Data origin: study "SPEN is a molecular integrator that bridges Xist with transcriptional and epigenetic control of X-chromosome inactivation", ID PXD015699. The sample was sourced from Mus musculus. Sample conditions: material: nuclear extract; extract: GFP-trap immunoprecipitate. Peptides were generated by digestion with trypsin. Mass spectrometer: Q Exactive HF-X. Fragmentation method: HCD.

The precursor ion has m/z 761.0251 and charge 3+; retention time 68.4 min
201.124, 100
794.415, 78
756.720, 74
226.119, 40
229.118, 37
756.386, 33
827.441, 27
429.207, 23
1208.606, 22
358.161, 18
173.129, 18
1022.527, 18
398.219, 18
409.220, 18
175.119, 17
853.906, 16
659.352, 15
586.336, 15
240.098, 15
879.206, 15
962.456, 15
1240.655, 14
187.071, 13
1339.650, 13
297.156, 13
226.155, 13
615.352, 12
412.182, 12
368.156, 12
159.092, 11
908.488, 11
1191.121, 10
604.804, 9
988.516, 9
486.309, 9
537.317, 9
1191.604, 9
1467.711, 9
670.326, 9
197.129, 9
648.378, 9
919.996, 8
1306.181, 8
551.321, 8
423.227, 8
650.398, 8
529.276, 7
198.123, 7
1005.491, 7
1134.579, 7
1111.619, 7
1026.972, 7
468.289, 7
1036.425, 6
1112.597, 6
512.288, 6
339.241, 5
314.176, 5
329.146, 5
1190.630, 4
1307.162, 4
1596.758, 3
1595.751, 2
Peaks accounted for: 175.119 [y1+], 409.220 [y3+], 537.317 [y4+], 650.398 [y5+], 908.488 [y7+], 1022.527 [y8+], 1208.606 [y9+], 604.804 [y9++], 1339.650 [y10+], 670.326 [y10++], 1467.711 [y11+], 1595.751 [y12+], 962.456 [y15++], 1026.972 [y16++], 229.118 [b2+], 358.161 [b3+], 1005.491 [y8-NH3+], 853.906 [y13-NH3++], 201.124 [a2+], 329.146 [internal-AEQ], 159.092 [immonium W], 1596.758 [y12+ M+1]
Top candidate: DLEAEQQQMWNEELKYAR (99%)
Monoisotopic mass: 2280.0481 Da
Error: +2.4 ppm
Share of listed intensity explained: 37%
Bond coverage: 12 of 17
Protein's organism: Mus musculus
Measured neutral mass: 2280.053 Da
Stretches of unproven order: D1-L2, A4-Q6, Y16-A17